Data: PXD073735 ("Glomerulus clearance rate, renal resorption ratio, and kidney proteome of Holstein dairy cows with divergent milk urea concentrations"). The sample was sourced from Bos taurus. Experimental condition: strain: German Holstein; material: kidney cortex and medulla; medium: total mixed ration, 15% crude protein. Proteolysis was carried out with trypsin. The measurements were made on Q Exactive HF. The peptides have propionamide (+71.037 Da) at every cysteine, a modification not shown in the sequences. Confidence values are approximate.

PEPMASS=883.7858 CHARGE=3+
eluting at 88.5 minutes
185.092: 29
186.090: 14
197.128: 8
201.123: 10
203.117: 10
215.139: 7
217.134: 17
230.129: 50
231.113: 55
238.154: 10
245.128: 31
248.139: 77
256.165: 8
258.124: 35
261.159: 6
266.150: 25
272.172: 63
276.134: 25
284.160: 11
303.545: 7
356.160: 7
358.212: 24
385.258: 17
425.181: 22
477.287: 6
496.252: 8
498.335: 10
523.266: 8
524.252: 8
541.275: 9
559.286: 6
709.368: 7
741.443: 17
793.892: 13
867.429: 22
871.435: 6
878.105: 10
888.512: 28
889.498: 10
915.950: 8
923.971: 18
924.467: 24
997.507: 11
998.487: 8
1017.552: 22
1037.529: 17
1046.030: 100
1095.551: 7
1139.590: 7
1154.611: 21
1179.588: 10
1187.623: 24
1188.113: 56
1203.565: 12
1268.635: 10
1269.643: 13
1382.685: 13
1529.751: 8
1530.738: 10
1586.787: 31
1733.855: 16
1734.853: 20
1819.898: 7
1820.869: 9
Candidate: QFPSVPFLFGFNNHEFGWLIPR, confident
PTMs: none | Measured neutral mass: 2648.336 Da | Stretches of unproven order: Q1-F2, P3-S4, G17-W18, P21-R22
Assigned peaks: 185.092 -> internal PS, 197.128 -> internal VP, 217.134 -> internal FP-CO, 245.128 -> internal FP, 248.139 -> a2, 258.124 -> b2-H2O, 261.159 -> internal FL, 266.150 -> internal PSV-H2O, 272.172 -> y2, 276.134 -> b2, 284.160 -> internal PSV, 356.160 -> b3-NH3, 358.212 -> internal PFL, 385.258 -> y3, 498.335 -> y4, 541.275 -> b5-H2O, 559.286 -> b5, 709.368 -> internal PFLFGF, 741.443 -> y6, 793.892 -> y13++, 867.429 -> y14++, 878.105 -> parent-NH3+++, 888.512 -> y7, 923.971 -> y15++, 924.467 -> y15++ isotope, 997.507 -> y16++, 1017.552 -> y8, 1037.529 -> y17-NH3++, 1046.030 -> y17++, 1095.551 -> y18++, 1154.611 -> y9, 1187.623 -> y20++, 1268.635 -> y10, 1269.643 -> y10 isotope, 1382.685 -> y11, 1529.751 -> y12, 1586.787 -> y13, 1733.855 -> y14, 1734.853 -> y14 isotope